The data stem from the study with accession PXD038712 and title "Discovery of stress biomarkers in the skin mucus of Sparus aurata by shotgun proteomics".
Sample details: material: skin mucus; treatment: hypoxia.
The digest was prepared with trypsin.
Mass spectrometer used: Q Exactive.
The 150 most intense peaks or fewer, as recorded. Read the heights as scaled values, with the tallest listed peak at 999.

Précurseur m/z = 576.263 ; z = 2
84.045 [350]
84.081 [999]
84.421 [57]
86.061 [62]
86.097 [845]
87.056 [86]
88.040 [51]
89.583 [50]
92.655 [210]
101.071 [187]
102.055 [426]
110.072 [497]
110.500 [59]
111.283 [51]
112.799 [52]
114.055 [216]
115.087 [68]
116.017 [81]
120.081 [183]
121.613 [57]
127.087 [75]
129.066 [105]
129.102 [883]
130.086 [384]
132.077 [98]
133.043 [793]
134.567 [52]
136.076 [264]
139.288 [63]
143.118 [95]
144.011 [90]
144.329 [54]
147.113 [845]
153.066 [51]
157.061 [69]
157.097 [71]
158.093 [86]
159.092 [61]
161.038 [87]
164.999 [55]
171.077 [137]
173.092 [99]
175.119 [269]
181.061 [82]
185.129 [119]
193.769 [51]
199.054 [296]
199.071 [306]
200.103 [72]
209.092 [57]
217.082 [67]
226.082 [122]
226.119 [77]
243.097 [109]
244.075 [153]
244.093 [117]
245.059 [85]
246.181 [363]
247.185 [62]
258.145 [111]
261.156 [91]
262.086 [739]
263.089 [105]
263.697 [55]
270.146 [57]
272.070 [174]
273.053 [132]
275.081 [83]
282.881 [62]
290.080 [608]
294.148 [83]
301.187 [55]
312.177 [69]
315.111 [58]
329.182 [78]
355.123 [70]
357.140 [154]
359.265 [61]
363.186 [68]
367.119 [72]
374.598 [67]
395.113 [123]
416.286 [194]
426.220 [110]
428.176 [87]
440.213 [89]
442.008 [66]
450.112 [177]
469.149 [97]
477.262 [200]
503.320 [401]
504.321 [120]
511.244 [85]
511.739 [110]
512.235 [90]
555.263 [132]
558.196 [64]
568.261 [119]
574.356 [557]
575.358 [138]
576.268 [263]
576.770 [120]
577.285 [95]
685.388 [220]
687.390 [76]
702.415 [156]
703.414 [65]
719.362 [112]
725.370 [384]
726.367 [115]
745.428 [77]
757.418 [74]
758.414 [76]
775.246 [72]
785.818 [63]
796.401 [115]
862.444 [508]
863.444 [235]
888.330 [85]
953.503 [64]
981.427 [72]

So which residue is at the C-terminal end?
Lysine [K].

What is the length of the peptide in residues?
It has 10 residues.

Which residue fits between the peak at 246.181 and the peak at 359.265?
The interval measures 113.084 and matches leucine or isoleucine (L/I), residue mass 113.084.

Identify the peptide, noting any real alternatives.
- C(cam)EC(cam)QASGLVK, 99%

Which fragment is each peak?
{"147.11": "y1", "246.18": "y2", "359.27": "y3", "416.29": "y4", "503.32": "y5", "574.36": "y6", "702.42": "y7", "862.44": "y8", "290.08": "b2", "450.11": "b3", "129.10": "y1-H2O", "130.09": "y1-NH3", "685.39": "y7-NH3", "272.07": "b2-H2O", "775.25": "b7-H2O", "888.33": "b8-H2O", "133.04": "a1", "262.09": "a2", "258.15": "int. SGL", "329.18": "int. ASGL", "84.05": "immonium E-H2O", "84.08": "immonium K-NH3", "86.10": "immonium L/I", "101.07": "immonium Q", "102.06": "immonium E", "247.19": "y2 isotope", "263.09": "a2 isotope", "504.32": "y5 isotope", "575.36": "y6 isotope", "703.41": "y7 isotope", "863.44": "y8 isotope"}

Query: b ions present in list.
b2 and b3.

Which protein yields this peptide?
Fc gamma binding protein (FCGBP, A0A671TVG4), residues 2739 to 2748.